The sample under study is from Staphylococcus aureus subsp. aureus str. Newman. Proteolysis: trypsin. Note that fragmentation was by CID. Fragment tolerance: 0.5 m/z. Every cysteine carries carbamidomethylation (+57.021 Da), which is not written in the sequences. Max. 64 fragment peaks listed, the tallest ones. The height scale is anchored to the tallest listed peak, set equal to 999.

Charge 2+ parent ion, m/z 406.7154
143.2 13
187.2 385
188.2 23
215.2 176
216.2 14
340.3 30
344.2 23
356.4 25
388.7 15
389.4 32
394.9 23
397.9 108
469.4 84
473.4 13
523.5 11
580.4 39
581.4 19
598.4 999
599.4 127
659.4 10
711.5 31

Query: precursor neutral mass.
811.416 Da, found by subtracting 1.00728 from the m/z and multiplying the difference by 2.

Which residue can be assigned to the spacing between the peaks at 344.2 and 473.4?
The residue mass of glutamate (E) is 129.0, which matches the gap of 129.2.

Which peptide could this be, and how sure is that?
TLEEGQK[Label:13C(6)15N(2)] [almost certain, 99%]

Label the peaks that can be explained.
y3 340.3
y4 469.4
y5 598.4
y6 711.5
y6(2+) 356.4
b2 215.2
b3 344.2
b4 473.4
y5-H2O 580.4
a2 187.2
p-H2O(2+) 397.9
y5 isotope 599.4

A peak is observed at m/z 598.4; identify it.
The peak at m/z 598.4 comes from y5, that is, the last 5 residues (EEGQK), charge 1+.

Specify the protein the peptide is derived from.
Cold shock protein CspA (cspB, A0A0H3KB01), residues 40 to 46.

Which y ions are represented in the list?
y3, y4, y5 and y6.